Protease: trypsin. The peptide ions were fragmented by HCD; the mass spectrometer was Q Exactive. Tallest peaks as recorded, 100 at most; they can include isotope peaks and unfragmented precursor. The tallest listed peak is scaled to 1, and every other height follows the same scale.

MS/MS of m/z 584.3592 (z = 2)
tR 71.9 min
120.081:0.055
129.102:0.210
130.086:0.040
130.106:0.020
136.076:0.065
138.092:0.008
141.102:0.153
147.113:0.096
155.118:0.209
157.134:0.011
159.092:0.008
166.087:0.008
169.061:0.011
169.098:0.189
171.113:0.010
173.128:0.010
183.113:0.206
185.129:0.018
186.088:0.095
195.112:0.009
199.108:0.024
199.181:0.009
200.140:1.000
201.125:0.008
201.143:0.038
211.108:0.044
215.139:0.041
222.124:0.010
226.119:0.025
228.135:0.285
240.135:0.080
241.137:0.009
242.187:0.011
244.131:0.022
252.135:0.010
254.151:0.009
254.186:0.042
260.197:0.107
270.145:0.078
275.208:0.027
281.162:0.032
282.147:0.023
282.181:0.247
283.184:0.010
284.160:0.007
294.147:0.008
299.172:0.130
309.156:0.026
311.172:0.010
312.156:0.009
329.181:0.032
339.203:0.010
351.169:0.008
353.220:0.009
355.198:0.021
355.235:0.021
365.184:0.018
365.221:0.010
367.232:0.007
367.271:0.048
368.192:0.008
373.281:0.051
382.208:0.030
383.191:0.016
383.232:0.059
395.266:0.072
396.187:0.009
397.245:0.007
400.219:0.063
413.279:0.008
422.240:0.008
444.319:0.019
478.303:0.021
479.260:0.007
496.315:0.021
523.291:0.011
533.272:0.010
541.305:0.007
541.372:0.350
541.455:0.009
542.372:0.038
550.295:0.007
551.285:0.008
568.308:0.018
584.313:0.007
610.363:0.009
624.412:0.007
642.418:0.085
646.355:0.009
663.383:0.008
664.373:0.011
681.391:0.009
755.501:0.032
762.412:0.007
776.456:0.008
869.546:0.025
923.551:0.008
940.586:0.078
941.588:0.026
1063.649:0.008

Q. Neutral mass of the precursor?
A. By the relation M = (m/z − 1.00728) × 2, M is 1166.704 Da.

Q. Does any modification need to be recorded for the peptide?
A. Nope.

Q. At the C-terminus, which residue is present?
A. Lysine, K.

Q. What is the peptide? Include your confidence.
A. NIANLTPAILK
Est. probability: 99%

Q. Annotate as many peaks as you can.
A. y1-H2O 129.102, y1-NH3 130.086, y1-H2O iso1 130.106, int(PA-CO) 141.102, y1 147.113, int(IA-CO) 157.134, int(PA) 169.098, int(TP-CO) 171.113, int(IA) 185.129, int(AN) 186.088, int(TP) 199.108, a2 200.140, a2 iso1 201.143, b2-NH3 211.108, int(LT) 215.139, b2 228.135, y2-H2O 242.187, int(TPA-H2O) 252.135, y2 260.197, int(TPA) 270.145, b3-H2O 281.162, b3-NH3 282.147, int(PAI) 282.181, int(PAI) iso1 283.184, b3 299.172, int(NLT-H2O) 311.172, int(NLT) 329.181, y3 373.281, int(LTPA) 383.232, int(PAIL) 395.266, b4-NH3 396.187, int(ANLT) 400.219, y4 444.319, y5 541.372, y5 iso1 542.372, y6-H2O 624.412, y6 642.418, y7 755.501, y8 869.546, y9-NH3 923.551, y9 940.586, y9 iso1 941.588

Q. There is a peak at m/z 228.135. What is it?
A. The peak at m/z 228.135 is assigned to b2, which represents the first 2 residues (NI), charge 1+.

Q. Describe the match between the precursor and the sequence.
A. Taking 584.3584 as the calculated m/z, the error equals +1.3 ppm.

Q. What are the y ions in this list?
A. y1, y2, y3, y4, y5, y6, y7, y8 and y9.